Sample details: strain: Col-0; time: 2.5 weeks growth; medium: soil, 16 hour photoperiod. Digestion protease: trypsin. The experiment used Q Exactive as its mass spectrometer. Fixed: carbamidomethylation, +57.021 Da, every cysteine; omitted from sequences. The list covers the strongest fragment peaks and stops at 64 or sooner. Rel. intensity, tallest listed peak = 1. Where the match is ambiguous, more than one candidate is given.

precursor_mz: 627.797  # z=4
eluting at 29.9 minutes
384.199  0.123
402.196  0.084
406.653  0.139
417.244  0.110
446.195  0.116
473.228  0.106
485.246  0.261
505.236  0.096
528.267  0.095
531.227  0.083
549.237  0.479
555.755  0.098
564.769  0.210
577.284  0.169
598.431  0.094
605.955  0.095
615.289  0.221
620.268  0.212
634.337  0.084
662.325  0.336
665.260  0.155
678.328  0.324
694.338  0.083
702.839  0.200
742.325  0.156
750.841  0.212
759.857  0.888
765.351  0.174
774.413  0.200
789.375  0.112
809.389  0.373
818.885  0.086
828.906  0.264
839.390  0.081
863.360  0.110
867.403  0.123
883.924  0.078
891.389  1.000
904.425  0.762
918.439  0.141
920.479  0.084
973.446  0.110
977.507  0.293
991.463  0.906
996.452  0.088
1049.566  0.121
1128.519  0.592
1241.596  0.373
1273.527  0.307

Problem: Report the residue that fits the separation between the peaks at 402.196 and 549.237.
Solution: Subtraction gives 147.041, which matches the residue mass of methionine (M) with oxidation (147.035).

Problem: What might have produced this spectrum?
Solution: KGESM(+15.99)LNDVNYLHSPETSEDVK - 99%

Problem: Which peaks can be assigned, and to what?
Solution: 402.196 = b4 | 446.195 = b8^2+ | 473.228 = y4-NH3 | 531.227 = b5-H2O | 549.237 = b5 | 555.755 = y10-H2O^2+ | 564.769 = y10^2+ | 577.284 = y5 | 662.325 = b6 | 678.328 = y6 | 702.839 = y12^2+ | 750.841 = b13-NH3^2+ | 759.857 = y13^2+ | 789.375 = y7-H2O | 809.389 = y14^2+ | 891.389 = b8 | 904.425 = y8 | 973.446 = b9-NH3 | 991.463 = y9 | 1128.519 = y10 | 1241.596 = y11

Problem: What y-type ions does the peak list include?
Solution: y5, y6, y8, y9, y10, y11, y12, y13 and y14.

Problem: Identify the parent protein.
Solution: UDP-glucose:glycoprotein glucosyltransferase (UGGT, Q0WL80), residues 741 to 762 (not unique: other genes encoding it, 5).